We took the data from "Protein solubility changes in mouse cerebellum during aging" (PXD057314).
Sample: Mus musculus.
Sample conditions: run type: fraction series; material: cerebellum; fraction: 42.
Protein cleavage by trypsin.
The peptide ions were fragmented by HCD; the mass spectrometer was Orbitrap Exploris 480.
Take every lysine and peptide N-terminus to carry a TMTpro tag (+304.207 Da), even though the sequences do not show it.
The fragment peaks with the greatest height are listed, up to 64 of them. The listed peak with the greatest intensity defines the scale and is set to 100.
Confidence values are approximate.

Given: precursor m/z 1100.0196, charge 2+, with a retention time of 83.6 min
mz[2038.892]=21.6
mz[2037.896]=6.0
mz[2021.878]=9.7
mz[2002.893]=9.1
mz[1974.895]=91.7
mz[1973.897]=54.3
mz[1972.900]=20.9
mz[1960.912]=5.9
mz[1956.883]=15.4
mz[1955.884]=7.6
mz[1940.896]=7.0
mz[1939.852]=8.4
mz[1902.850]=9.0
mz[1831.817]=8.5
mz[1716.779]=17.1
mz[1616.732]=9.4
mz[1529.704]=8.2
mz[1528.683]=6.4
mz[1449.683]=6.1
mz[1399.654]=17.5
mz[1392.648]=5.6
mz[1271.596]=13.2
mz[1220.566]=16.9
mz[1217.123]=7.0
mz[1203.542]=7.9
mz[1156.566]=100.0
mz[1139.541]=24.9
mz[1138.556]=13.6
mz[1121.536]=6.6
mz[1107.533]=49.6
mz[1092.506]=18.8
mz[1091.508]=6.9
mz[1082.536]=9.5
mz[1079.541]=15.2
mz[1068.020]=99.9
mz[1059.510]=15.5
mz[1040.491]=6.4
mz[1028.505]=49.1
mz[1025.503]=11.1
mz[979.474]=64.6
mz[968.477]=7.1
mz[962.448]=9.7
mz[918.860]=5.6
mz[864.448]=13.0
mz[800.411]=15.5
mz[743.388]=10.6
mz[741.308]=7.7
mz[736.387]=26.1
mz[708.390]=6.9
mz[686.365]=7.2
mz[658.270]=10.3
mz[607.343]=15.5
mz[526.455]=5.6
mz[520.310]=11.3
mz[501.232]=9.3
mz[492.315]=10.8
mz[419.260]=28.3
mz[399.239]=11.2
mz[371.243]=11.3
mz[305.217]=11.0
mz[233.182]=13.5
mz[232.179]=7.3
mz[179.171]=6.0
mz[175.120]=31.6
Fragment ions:
| m/z | ion |
|---|---|
| 1156.566 | y(10)-CH4SO+ |
| 1068.020 | parent-CH4SO++ |
| 979.474 | b(6)+ |
| 1107.533 | b(7)+ |
| 1028.505 | y(9)-CH4SO+ |
| 175.120 | y(1)+ |
| 419.260 | b(1)+ |
| 736.387 | b(4)+ |
| 1092.506 | y(9)+ |
| 1399.654 | y(12)-CH4SO+ |
| 1716.779 | y(15)-CH4SO+ |
| 1220.566 | y(10)+ |
| 800.411 | y(7)-CH4SO+ |
| 607.343 | b(3)+ |
| 1079.541 | a(7)+ |
| 1271.596 | y(11)-CH4SO+ |
| 864.448 | b(5)+ |
| 520.310 | b(2)+ |
| 371.243 | y(3)-CH4SO+ |
| 305.217 | cleaved tag |
| 492.315 | a(2)+ |
| 743.388 | y(6)-CH4SO+ |
| 658.270 | internal PMGGWE |
| 962.448 | b(6)-NH3+ |
| 1203.542 | y(10)-NH3+ |
| 686.365 | y(5)-CH4SO+ |
| 1091.508 | parent-NH3++ |
| 708.390 | a(4)+ |
| 1449.683 | b(11)+ |
| 1960.912 | b(15)-CH4SO+ |
| 1392.648 | b(10)+ |
Possible sequences:
1. NTSEQDQPMGGWEM[Oxidation]IR	95%
Modifications: oxidation on M14; Formula: C85[13C]7H144N24[15N]2O32S2; Share of listed intensity explained: 61%; Protein match: Lamin-B1 (Lmnb1, P14733); Position in protein: 459-474; Species: Mus musculus; Measured neutral mass: 2198.025 Da